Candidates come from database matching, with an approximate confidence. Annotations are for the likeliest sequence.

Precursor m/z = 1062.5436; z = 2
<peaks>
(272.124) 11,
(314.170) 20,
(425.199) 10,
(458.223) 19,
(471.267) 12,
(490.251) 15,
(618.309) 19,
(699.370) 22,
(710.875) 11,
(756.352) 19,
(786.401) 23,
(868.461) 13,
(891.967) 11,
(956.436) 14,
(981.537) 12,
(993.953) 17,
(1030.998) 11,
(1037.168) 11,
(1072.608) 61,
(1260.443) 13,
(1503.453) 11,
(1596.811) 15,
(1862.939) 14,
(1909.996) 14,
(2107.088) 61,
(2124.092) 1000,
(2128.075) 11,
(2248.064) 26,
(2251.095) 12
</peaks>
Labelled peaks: y4 = 490.251, y5 +Q = 618.309, y7 +LH = 868.461, y8 +I = 981.537, y16 = 1909.996, b4 = 458.223, b6 +LQ = 699.370, b7 +S = 786.401, b16 = 1862.939, parent = 2124.092
Candidate: VDKDLQSLEDILHQVEN[Deamidated]K (confidence 85%)
Modified residues: deamidation on N17 | Mass error: -0.9 ppm | Matched intensity: 76% | Cleavages seen: 9 of 17 | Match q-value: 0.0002 | Protein match: Fibrinogen gamma chain (FGG, P02679) | Organism: Homo sapiens | Stretches of unproven order: V1-D2, K3-D4, L5-Q6, L8-D10, L12-H13, V15-E16, N17-K18

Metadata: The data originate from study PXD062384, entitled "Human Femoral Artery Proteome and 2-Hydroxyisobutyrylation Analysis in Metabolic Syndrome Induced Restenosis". In terms of species, the sample is from Homo sapiens. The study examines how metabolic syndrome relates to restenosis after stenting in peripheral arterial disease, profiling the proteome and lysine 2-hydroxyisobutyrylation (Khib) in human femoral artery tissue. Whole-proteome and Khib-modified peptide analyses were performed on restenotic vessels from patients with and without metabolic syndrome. Digestion enzyme: trypsin. Mass spectrometer used: timsTOF Pro. Peaks come from MaxQuant's processed lists, in which most multiply charged fragments are given as 1+.